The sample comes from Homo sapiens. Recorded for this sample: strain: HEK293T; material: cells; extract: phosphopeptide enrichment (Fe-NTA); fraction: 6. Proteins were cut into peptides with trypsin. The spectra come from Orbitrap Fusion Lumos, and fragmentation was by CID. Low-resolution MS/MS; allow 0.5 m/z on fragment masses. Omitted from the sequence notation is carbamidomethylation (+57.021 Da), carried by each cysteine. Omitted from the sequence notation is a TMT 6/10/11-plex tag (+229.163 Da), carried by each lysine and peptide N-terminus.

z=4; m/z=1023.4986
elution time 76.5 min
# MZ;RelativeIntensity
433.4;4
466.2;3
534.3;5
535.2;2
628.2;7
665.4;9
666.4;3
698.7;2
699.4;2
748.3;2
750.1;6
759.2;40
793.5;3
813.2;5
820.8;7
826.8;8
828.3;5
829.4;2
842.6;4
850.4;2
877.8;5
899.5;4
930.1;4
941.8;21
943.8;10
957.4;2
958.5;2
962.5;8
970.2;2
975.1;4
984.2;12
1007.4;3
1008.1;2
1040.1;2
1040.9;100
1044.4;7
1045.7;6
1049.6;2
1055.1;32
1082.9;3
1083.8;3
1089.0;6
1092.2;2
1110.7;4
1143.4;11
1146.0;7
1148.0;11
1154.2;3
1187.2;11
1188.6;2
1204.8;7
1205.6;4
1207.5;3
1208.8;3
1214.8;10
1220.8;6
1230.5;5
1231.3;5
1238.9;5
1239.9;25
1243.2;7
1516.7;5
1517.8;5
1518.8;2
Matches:
* KDIDHETVVEEQIIGENS[+79.9663]PPDYSEYMTGK | very high, 99%
Molecular formula: C167[13C]12H280N38[15N]3O63PS
Precursor error: -2.1 ppm
Share of listed intensity explained: 40%
Source protein: Transcriptional repressor protein YY1 (YY1, P25490)
Precursor neutral mass: 4089.965 Da
Peak assignments: 433.4: y(2), 665.4: y(4), 666.4: y(4) M+1, 759.2: y(11)++, 793.5: y(12)-H3PO4++, 813.2: b(10)++, 828.3: y(5), 829.4: y(5) M+1, 899.5: y(13)++, 941.8: b(12)++, 943.8: y(15)-H3PO4++, 957.4: y(6), 958.5: y(6) M+1, 984.2: b(22)-H3PO4+++ or y(15)-NH3++, 1044.4: y(7), 1055.1: b(14)++, 1143.4: b(25)+++, 1148.0: b(16)++, 1204.8: b(17)++, 1207.5: y(8), 1516.7: y(11), 1517.8: y(11) M+1